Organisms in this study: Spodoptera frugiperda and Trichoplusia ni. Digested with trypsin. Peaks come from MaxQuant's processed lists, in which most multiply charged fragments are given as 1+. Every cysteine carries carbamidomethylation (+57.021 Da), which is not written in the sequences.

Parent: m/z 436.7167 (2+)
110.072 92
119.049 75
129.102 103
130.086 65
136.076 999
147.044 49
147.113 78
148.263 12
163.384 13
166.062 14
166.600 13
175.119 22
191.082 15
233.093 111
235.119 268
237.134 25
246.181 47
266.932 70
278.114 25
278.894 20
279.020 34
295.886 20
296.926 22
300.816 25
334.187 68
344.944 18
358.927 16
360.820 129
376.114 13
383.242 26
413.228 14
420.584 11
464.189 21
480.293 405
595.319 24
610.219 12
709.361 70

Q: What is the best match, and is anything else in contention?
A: YNDPHVK
Probability: 0.99
Could also be: none in contention

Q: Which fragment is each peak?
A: y1+ (147.113), y2+ (246.181), y3+ (383.242), y4+ (480.293), y5+ (595.319), y6+ (709.361), b2+ (278.114), y1-H2O+ (129.102), y1-NH3+ (130.086), b3-NH3+ (376.114), int. PH (235.119), int. HV (237.134), int. PHV (334.187), int. NDPH (464.189), Imm-H (110.072), Imm-Y (136.076)

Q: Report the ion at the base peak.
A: The signal at m/z 136.076 is annotated Imm-Y: the immonium ion of tyrosine.